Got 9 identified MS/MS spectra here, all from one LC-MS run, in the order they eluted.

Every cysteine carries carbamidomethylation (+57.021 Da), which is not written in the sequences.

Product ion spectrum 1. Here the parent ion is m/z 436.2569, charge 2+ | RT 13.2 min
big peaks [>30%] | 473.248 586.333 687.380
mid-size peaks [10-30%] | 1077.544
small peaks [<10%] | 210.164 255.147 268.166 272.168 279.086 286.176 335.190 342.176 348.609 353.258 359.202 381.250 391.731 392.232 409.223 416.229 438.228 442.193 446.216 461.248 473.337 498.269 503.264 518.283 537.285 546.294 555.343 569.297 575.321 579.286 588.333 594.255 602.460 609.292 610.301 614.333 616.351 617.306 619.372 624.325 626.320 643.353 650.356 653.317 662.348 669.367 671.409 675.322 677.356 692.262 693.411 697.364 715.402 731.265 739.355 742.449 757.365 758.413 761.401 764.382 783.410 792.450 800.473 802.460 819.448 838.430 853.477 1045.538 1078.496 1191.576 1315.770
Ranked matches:
1. ALTLGGSPR, probability 0.99
Molecular formula: C37H66N12O12; Mass error: +7.9 ppm; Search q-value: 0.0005
Annotation:
255.15: y2-NH3
268.17: b3-H2O
272.17: y2
286.18: b3
335.19: y7-H2O(2+)
342.18: y3-NH3
359.20: y3
381.25: b4-H2O
391.73: y8-H2O(2+)
416.23: y4
473.25: y5
569.30: y6-NH3
586.33: y6
669.37: y7-H2O
687.38: y7
800.47: y8

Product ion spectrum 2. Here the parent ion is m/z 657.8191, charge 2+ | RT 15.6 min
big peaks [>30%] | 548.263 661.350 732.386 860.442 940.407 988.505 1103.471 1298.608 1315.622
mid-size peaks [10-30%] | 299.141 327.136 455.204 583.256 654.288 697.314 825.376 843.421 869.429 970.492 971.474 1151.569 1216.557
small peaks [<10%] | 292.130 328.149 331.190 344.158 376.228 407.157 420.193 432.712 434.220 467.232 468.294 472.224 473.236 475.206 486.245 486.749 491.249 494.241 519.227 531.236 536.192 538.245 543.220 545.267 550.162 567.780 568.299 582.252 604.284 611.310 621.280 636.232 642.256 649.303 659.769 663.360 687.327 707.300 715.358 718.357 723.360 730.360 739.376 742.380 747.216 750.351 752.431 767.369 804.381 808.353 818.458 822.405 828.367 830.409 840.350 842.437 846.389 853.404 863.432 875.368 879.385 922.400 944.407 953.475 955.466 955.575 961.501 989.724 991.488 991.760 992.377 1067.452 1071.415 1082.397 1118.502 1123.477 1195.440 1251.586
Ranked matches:
1. YYQQALNCVR, probability 0.99
Molecular formula: C57H87N17O17S; Mass error: +3.8 ppm; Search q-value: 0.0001; Protein match: Crooked neck protein 1 (AM587_10009570, W2M6S9); Location: 85-94; Protein's organism: Phytophthora nicotianae
Annotation:
292.13: int YQ
299.14: a2
327.14: b2
420.19: int YQQ
434.22: y3
486.25: y8-NH3(2+)
531.24: y4-NH3
548.26: y4
567.78: y9-NH3(2+)
583.26: b4
649.30: precursor-NH3(2+)
654.29: b5
661.35: y5
715.36: y6-NH3
732.39: y6
739.38: a6
750.35: b6-NH3
767.37: b6
843.42: y7-NH3
860.44: y7
971.47: y8-NH3
988.51: y8
1151.57: y9

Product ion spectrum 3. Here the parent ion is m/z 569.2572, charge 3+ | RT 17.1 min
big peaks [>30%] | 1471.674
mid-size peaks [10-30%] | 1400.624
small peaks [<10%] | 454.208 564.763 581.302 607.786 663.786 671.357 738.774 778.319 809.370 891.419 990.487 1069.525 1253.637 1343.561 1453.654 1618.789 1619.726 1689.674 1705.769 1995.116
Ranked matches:
1. SFAGESHVLDEETER, probability 0.90
Molecular formula: C71H108N20O29; Mass error: -5.5 ppm; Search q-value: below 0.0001
Annotation:
607.79: y10(2+)
663.79: y11-NH3(2+)
778.32: y6
891.42: y7
990.49: y8
1400.62: y12
1453.65: y13-H2O
1471.67: y13
1705.77: precursor

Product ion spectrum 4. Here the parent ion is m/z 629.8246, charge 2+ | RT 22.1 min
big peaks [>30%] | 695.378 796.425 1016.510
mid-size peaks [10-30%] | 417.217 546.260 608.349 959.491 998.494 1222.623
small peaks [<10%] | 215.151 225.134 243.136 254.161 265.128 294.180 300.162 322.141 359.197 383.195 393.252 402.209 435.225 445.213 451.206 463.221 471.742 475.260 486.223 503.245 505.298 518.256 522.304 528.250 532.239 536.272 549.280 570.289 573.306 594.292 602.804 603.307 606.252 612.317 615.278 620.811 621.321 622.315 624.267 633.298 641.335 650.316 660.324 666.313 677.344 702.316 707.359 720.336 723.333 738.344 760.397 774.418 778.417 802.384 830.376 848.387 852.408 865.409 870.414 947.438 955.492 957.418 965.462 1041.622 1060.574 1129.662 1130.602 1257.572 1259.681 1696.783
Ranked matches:
1. ELGYTSSQVFK, probability 0.99
Molecular formula: C57H87N13O19; Mass error: +8.4 ppm; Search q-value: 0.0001
Annotation:
243.14: b2
294.18: y2
322.14: int GYT
393.25: y3
435.23: a4
445.21: b4-H2O
463.22: b4
546.26: b5-H2O
608.35: y5
620.81: precursor-H2O(2+)
633.30: b6-H2O
695.38: y6
738.34: b7
778.42: y7-H2O
796.43: y7
848.39: b8-H2O
959.49: y8
965.46: b9
998.49: y9-H2O
1016.51: y9

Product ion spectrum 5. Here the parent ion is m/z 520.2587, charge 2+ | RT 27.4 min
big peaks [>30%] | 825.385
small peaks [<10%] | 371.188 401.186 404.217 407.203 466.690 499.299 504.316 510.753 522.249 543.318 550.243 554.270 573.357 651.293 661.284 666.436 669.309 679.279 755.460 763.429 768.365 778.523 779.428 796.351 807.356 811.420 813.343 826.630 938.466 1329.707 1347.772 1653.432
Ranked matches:
1. TIGVDFMEK, probability 0.99
Molecular formula: C46H74N10O15S; Mass error: -2.6 ppm; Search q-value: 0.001
Annotation:
407.20: y3
554.27: y4
651.29: y5-H2O
669.31: y5
768.37: y6
825.39: y7
938.47: y8

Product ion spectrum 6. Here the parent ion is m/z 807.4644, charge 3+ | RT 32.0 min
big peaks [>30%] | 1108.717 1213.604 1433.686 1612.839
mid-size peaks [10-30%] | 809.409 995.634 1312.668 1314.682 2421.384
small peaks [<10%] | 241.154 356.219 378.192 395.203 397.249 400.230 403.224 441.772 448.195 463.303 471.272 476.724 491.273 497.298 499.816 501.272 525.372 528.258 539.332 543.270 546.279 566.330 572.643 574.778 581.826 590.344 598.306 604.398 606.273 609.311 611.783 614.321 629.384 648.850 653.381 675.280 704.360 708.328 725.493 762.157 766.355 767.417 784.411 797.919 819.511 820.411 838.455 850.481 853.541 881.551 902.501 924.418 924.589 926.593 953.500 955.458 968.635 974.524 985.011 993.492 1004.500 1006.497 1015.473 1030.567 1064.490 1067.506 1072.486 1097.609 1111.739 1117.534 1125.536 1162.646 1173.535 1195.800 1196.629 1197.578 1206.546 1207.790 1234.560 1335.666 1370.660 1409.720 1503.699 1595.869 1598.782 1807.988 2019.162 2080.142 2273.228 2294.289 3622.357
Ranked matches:
1. KVILASLQAALVPYDANIHNAAK, probability 0.99
Molecular formula: C110H182N30O31; Mass error: +5.2 ppm; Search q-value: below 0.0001
Annotation:
403.22: y4
525.37: b5
598.31: y11-H2O(2+)
604.40: b12(2+)
653.38: y6
704.36: y13-H2O(2+)
725.49: b7
767.42: y7
784.41: y15(2+)
838.46: y8
853.54: b8
924.59: b9
995.63: b10
1108.72: b11
1207.79: b12
1213.60: y11
1312.67: y12
2080.14: y20

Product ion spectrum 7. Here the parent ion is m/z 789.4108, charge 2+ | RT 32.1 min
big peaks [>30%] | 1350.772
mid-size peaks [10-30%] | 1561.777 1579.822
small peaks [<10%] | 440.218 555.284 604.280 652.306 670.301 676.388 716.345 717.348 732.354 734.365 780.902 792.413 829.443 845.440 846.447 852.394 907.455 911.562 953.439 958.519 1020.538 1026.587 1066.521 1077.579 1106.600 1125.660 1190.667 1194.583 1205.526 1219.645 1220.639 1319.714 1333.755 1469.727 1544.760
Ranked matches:
1. QMVNFILQEAQEK, probability 0.90
Molecular formula: C69H112N18O22S; Mass error: +9.6 ppm; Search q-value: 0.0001
Annotation:
716.35: b6-NH3
732.35: y6
780.90: precursor-NH3(2+)
829.44: b7-NH3
845.44: y7
846.45: b7
958.52: y8
1219.65: y10

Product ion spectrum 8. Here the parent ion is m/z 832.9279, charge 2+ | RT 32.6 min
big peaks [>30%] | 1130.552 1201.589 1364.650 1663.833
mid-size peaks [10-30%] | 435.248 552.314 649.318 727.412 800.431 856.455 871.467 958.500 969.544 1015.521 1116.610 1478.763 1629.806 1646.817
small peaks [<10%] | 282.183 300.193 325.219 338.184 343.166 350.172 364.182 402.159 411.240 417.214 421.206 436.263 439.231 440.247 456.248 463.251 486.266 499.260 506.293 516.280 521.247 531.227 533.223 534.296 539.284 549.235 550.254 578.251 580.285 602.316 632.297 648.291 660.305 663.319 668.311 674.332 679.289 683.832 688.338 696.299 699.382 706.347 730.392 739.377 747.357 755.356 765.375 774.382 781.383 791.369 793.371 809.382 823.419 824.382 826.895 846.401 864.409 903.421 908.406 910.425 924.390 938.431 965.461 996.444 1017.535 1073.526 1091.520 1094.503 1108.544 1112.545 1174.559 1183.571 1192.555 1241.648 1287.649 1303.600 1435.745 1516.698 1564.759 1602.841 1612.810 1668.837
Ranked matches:
1. VSLYADGSATFLTYR as its M+1 isotope, probability 0.90
Molecular formula: C76H114N18O24
Annotation:
282.18: b3-H2O
300.19: b3
338.18: y2
439.23: y3
463.25: b4
499.26: y9-H2O(2+)
516.28: b5-H2O
534.30: b5
552.31: y4
649.32: b6
688.34: b7-H2O
699.38: y5
706.35: b7
739.38: y13(2+)
765.38: a8
774.38: y14-NH3(2+)
793.37: b8
800.43: y6
823.42: precursor-H2O(2+)
846.40: b9-H2O
864.41: b9
871.47: y7
958.50: y8
965.46: b10
1015.52: y9
1094.50: b11-H2O
1112.55: b11
1130.55: y10
1183.57: y11-H2O
1201.59: y11
1364.65: y12
1564.76: y14
1663.83: precursor

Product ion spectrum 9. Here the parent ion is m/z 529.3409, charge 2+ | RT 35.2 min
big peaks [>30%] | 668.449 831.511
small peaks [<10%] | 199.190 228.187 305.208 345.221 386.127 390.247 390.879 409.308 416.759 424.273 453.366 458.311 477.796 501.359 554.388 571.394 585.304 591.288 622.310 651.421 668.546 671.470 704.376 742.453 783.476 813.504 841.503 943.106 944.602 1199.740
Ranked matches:
1. LLYPILLGR, probability 0.99
Molecular formula: C52H88N12O11; Mass error: -2.2 ppm; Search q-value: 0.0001
Annotation:
458.31: y4
571.39: y5
651.42: y6-NH3
668.45: y6
831.51: y7
944.60: y8

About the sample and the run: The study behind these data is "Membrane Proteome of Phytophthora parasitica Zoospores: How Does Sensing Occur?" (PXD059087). Sample species: Phytophthora nicotianae. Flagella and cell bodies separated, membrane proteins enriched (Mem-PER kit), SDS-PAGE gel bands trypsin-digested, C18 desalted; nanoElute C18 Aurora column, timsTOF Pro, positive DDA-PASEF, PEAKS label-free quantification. Experimental condition: material: zoospore flagella membrane fraction; time: zoospore stage; medium: V8 liquid medium, then 2% water agar for 7 days, zoospores released in water; extract: membrane-enriched (Mem-PER), SDS-PAGE gel band in-gel tryptic digest. The enzyme used for digestion was trypsin. The measurements were made on timsTOF Pro.